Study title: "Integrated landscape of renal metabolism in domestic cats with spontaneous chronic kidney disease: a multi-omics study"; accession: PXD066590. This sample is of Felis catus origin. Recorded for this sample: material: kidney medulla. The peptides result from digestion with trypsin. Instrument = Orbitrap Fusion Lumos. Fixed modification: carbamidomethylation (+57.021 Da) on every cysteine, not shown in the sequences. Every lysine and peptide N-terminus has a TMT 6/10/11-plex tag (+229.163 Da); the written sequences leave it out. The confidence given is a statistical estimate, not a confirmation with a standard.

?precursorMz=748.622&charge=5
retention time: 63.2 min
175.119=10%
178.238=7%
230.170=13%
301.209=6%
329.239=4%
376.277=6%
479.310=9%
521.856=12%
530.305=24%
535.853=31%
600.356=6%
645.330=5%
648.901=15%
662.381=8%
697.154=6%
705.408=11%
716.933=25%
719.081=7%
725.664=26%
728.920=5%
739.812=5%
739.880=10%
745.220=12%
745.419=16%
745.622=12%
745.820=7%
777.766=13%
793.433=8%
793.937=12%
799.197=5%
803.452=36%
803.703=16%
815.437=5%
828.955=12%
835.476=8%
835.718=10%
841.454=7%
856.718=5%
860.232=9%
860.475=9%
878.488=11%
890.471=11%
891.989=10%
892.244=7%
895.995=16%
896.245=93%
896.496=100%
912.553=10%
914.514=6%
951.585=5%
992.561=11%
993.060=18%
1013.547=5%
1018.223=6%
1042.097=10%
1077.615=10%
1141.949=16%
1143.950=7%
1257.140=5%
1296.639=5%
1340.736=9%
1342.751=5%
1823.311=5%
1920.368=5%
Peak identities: 175.119 = y1; 530.305 = y4; 645.330 = y5; 841.454 = y7; 705.408 = y10++; 912.553 = y12++; 992.561 = y13++; 1042.097 = y14++; 1077.615 = y15++; 890.471 = y19+++; 301.209 = b1; 600.356 = b4; 479.310 = b5++; 535.853 = b6++; 648.901 = b8++; 728.920 = b9++; 793.433 = b10++; 828.955 = b11++; 878.488 = b12++; 745.220 = p-NH3^5; 230.170 = whole tag; 745.419 = p-NH3^5 isotope; 745.622 = p-NH3^5 2nd isotope; 745.820 = p-NH3^5 3rd isotope; 793.937 = b10++ isotope; 993.060 = y13++ isotope
Peptide: AIGEKLPECEAVCGKPKNPVDQVQR (high)
Modified residues: only the fixed ones | Molecular formula: C151[13C]16H280N40[15N]4O47S2 | Bond coverage: 15 of 24 | Observed mass: 3738.074 Da | Residues the ladder does not order: I2-E4, P7-E8, G14-K15, P16-N18, P19-V20, Q22-Q24